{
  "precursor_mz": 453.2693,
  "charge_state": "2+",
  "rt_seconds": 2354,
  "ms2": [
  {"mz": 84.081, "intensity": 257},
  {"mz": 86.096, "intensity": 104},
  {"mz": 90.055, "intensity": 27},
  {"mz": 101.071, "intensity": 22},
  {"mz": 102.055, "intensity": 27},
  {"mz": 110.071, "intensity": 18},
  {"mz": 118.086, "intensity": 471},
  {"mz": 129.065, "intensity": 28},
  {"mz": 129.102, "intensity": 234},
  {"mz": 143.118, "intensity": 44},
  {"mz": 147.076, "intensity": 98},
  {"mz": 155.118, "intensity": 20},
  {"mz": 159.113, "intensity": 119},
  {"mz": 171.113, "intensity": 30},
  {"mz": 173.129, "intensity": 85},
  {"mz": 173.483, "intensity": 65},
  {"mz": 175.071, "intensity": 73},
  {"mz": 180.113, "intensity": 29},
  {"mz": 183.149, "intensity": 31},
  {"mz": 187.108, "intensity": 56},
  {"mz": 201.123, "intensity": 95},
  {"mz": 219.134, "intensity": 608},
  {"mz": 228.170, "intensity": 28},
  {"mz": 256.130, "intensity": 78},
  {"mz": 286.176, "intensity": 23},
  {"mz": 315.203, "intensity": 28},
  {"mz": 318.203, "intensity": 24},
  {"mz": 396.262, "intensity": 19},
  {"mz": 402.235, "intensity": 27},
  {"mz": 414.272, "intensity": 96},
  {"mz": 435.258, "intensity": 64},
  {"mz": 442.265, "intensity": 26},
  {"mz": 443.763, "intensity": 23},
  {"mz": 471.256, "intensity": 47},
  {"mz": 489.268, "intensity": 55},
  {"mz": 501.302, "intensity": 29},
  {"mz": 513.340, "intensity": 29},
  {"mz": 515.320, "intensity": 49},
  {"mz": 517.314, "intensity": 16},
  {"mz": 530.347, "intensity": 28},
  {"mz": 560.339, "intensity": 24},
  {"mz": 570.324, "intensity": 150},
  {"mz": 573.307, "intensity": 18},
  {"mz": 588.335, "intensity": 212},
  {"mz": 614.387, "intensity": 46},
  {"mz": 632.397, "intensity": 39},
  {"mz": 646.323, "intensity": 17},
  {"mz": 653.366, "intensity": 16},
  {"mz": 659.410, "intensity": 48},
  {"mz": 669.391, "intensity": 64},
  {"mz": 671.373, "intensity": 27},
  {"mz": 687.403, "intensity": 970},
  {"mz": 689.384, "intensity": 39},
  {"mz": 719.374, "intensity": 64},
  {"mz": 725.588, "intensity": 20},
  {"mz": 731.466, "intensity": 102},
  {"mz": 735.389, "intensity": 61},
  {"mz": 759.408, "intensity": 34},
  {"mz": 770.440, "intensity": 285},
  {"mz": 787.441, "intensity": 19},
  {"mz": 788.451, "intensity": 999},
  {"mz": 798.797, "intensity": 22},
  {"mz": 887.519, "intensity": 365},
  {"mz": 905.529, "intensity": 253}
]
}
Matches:
  SSVKSVVTV, confident
Modifications: none
Molecular formula: C39H72N10O14
Calculated mass: 904.5229 Da
Error: +1.2 ppm
From protein: Zinc finger protein 638 (ZNF638, Q14966)
Residues: 814-822
Precursor neutral mass: 904.524 Da
Peaks accounted for: 788.451 [b8], 687.403 [b7], 219.134 [y2], 118.086 [y1], 770.440 [b8-H2O], 84.081 [immonium K-NH3], 905.529 [p], 588.335 [b6], 570.324 [b6-H2O], 159.113 [int. SV-CO], 731.466 [y7], 147.076 [a2], 414.272 [int. VKSV], 201.123 [y2-H2O], 256.130 [b3-H2O], 175.071 [b2], 669.391 [b7-H2O], 187.108 [int. SV], 489.268 [b5], 659.410 [a7], 471.256 [b5-H2O], 614.387 [y6-H2O], 632.397 [y6], 315.203 [int. SVK], 228.170 [int. VK], 402.235 [b4], 318.203 [y3], 560.339 [a6], 286.176 [int. SVV]

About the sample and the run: Sample origin: Homo sapiens. Sample conditions: run type: fraction series; strain: SK-N-MC expressing HLA-A*02:01; material: cells; health: Ewing sarcoma; treatment: untreated; extract: HLA class I peptides (bb7.2 immunoprecipitation); fraction: 4. These are peptides measured without any protease digest. The instrument was Orbitrap Fusion.